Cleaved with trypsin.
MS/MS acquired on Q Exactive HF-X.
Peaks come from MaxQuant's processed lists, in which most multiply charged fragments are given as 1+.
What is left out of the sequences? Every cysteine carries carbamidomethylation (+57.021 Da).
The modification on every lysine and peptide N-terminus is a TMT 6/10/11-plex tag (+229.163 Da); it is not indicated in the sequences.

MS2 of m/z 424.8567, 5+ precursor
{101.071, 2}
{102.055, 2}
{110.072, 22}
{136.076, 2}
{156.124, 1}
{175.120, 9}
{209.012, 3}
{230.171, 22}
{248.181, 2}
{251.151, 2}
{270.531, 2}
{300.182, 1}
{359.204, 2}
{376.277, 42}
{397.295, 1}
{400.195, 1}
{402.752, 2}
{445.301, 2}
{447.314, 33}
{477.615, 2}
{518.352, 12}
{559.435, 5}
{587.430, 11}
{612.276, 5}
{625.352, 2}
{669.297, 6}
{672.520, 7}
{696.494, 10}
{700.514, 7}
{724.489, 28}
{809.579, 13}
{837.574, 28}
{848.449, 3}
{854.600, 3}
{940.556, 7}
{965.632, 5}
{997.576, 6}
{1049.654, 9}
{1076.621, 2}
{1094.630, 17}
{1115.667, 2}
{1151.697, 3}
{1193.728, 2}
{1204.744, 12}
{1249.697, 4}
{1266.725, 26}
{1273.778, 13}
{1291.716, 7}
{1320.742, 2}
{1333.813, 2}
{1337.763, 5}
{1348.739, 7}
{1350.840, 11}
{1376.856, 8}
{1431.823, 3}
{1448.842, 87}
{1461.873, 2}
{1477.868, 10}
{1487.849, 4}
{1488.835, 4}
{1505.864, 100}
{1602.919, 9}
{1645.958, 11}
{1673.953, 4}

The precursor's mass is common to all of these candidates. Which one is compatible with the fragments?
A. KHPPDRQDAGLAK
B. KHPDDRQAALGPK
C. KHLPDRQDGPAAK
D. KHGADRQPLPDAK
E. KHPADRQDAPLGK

Candidate C.

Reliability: 0.99
Peaks accounted for:
immonium Q 101.071
immonium H 110.072
tag ion 230.171
int HL 251.151
y1 376.277
int DRQ 400.195
y2 447.314
y3 518.352
a1 559.435
b1 587.430
int PDRQD 612.276
int PDRQDG 669.297
a2 696.494
b2 724.489
a3 809.579
b3 837.574
b5 1049.654
b7 1333.813
b8-NH3 1431.823
b8 1448.842
a9 1477.868
b9-H2O 1487.849
b9-NH3 1488.835
b9 1505.864
b10 1602.919
a11 1645.958
b11 1673.953